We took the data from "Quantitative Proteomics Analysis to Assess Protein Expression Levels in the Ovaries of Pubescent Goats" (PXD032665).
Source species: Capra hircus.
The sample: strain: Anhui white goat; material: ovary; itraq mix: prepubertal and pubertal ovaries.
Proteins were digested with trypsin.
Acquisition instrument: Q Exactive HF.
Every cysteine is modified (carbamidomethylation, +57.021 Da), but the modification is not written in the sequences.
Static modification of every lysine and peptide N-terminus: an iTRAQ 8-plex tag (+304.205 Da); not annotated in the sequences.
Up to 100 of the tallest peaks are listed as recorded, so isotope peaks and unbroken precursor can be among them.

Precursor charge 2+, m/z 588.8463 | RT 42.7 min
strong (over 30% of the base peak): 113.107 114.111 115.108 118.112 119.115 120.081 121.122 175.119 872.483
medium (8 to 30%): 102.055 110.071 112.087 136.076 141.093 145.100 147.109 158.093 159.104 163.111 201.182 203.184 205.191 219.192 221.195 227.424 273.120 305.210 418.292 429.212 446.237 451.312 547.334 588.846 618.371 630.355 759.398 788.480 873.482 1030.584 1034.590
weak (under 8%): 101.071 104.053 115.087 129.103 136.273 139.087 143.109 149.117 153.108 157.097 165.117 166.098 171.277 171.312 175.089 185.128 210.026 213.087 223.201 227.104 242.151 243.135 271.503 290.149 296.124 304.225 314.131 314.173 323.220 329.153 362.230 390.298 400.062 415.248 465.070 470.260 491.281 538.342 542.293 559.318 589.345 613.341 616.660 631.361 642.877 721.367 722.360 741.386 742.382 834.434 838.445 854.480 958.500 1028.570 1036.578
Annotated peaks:
175.12 y1 +R
290.15 y2 +D
446.24 y4 +GV
559.32 y5 +L
630.36 y6 +A
759.40 y7 +E
418.29 b1 +L
547.33 b2 +E
618.37 b3 +A
788.48 b5 +LG
158.09 y1-NH3
273.12 y2-NH3
429.21 y4-NH3
542.29 y5-NH3
613.34 y6-NH3
741.39 y7-H2O
390.30 a1
588.85 prec 2+
242.15 int ALG
102.06 imm(E)
112.09 imm(R-NH3)
305.21 intact tag
113.11 reporter ion
114.11 reporter ion
115.11 reporter ion
118.11 reporter ion
119.12 reporter ion
121.12 reporter ion
589.35 prec 2+ M+1
631.36 y6 M+1
Rank 1: LEALGVDR - 99%
Elemental formula: C44[13C]7H89N14[15N]O16
Monoisotopic mass: 1175.6817 Da
Error: -3.1 ppm
Matched intensity: 61%
Backbone bonds with an ion: 7 of 7
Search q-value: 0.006
Order not fixed by the main ion series: none